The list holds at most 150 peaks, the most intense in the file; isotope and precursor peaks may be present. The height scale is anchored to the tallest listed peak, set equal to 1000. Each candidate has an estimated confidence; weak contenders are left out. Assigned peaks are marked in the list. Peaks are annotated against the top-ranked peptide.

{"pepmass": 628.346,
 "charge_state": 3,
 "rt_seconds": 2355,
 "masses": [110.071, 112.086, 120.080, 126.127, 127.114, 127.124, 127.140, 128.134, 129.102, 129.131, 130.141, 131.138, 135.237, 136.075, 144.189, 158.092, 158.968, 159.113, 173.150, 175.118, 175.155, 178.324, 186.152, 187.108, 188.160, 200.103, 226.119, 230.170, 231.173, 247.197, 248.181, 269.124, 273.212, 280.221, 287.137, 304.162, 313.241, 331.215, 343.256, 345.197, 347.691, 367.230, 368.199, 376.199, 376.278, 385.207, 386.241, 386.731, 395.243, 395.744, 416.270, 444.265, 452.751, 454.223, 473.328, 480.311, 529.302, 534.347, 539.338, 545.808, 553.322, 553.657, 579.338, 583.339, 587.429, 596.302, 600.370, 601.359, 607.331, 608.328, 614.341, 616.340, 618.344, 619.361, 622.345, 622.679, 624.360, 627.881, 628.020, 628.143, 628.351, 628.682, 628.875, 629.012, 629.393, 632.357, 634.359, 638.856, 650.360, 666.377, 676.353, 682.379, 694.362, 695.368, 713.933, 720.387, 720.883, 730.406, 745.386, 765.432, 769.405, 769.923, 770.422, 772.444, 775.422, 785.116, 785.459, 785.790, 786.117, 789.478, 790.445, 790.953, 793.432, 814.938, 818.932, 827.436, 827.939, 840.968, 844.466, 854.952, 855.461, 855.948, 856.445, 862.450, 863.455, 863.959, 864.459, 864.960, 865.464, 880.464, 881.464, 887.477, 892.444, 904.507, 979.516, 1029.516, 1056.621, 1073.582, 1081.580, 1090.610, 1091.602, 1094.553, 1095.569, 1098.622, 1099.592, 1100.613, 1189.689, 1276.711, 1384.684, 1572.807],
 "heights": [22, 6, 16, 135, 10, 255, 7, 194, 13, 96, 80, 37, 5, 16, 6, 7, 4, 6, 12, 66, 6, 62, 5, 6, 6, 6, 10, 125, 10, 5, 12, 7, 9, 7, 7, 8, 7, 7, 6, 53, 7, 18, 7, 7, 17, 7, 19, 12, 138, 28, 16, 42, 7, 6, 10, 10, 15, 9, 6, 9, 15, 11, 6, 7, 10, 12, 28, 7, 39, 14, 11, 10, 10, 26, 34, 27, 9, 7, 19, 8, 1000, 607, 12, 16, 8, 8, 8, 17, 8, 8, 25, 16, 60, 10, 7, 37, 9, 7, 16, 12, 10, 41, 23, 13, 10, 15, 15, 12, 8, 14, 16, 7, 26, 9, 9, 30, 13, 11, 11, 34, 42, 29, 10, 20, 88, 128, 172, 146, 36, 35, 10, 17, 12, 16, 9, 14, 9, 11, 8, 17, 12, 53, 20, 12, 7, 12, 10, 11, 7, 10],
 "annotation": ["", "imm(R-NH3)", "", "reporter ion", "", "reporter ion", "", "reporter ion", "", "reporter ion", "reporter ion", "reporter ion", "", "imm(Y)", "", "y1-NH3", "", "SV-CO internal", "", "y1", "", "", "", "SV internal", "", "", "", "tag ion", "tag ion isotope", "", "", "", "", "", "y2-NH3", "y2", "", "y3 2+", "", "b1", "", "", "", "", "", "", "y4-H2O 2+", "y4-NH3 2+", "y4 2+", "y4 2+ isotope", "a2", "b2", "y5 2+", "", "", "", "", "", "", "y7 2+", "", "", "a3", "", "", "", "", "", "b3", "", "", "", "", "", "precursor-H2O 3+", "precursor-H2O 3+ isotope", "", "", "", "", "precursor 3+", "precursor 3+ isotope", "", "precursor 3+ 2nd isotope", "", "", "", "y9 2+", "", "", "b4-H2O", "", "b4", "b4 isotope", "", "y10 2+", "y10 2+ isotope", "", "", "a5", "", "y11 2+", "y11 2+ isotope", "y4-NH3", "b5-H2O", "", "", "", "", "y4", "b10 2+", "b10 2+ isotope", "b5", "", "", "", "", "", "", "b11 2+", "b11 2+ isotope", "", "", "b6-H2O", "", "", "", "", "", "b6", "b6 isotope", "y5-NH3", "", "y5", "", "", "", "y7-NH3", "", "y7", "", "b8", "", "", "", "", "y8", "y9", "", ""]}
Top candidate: [TMT6plex]-DVYSVSVDQK[TMT6plex]ER, secure
PTMs: a TMT 6/10/11-plex tag on the N-terminus and a TMT 6/10/11-plex tag on K10 | Calculated mass: 1882.0202 Da | Bonds covered: 11 of 11 | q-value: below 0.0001 | Source protein: Protein DPCD (DPCD, Q9BVM2) | Protein's organism: Homo sapiens | Observed mass: 1882.016 Da

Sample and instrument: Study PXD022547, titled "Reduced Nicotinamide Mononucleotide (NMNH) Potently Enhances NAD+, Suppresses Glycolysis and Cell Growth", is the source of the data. The sample is from Homo sapiens. Proteins were proteolysed with trypsin. Setup: Orbitrap Fusion Lumos, HCD.